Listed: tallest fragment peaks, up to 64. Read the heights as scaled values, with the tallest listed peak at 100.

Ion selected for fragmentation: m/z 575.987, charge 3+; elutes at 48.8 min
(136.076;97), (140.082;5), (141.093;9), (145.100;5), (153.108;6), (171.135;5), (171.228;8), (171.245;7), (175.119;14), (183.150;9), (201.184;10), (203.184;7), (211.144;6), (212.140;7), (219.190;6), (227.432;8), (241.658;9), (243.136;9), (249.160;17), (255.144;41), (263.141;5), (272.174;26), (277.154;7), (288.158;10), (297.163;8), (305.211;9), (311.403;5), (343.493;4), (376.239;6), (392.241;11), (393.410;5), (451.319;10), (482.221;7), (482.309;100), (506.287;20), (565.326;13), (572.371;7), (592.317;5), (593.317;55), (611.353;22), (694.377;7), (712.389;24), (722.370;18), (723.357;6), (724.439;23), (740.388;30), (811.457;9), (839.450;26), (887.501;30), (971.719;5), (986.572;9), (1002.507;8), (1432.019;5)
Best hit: [iTRAQ8plex]-SNSFVYLEPLPR (99%)
Modifications: an iTRAQ 8-plex tag on the N-terminus
Chemical formula: C73[13C]7H124N19[15N]O22
Explained intensity: 80%
Bond coverage: 10 of 11
Neutral mass: 1724.939 Da
Fragment matches: 136.076 [Imm-Y], 175.119 [y1], 183.150 [int(PL-CO)], 211.144 [int(PL)], 241.658 [y4^2], 243.136 [int(LE)], 249.160 [int(YL-CO)], 255.144 [y2-NH3], 263.141 [int(VY)], 272.174 [y2], 277.154 [int(YL)], 305.211 [tag ion], 392.241 [b1], 482.309 [y4], 506.287 [b2], 565.326 [a3], 593.317 [b3], 611.353 [y5], 712.389 [a4], 722.370 [b4-H2O], 723.357 [b4-NH3], 724.439 [y6], 740.388 [b4], 811.457 [a5], 839.450 [b5], 887.501 [y7], 986.572 [y8], 1002.507 [b6]

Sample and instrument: Sample organism: Capra hircus. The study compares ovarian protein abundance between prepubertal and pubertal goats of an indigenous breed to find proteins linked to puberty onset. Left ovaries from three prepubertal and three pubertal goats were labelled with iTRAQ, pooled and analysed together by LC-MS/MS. The sample: strain: Anhui white goat; material: ovary; itraq mix: prepubertal and pubertal ovaries. Proteolysis: trypsin. Acquisition was done on Q Exactive HF.